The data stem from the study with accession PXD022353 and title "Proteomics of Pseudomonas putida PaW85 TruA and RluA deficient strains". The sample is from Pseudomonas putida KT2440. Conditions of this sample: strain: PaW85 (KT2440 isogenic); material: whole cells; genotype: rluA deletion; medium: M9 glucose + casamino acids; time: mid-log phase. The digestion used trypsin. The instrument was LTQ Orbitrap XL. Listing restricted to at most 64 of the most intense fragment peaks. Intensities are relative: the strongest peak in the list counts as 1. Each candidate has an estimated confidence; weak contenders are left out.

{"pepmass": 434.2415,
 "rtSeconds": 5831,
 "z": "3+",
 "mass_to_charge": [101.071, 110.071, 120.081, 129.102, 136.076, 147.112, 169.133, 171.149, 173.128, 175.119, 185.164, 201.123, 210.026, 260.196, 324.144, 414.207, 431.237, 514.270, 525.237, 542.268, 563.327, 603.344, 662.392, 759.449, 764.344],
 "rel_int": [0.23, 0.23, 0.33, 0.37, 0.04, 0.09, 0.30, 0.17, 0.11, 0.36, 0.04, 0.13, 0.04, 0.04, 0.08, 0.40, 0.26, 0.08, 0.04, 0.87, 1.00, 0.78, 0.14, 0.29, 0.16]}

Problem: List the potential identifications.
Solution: RAGEQPVFQLR
Confidence: confident, 99%
Other candidates: -

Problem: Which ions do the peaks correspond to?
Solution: 563.33 = y4, 542.27 = b5, 414.21 = b4, 175.12 = y1, 120.08 = imm(F), 759.45 = y6, 101.07 = imm(Q), 662.39 = y5, 514.27 = a5, 525.24 = b5-NH3

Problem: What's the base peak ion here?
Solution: m/z 563.327 = y4; the last 4 residues (FQLR), charge 1+.

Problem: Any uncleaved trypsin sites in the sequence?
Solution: Yes, 1: after R1.

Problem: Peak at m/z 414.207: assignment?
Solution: At m/z 414.207 the ion is b4, which denotes the first 4 residues (RAGE), charge 1+.

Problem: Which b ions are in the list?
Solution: b4 and b5.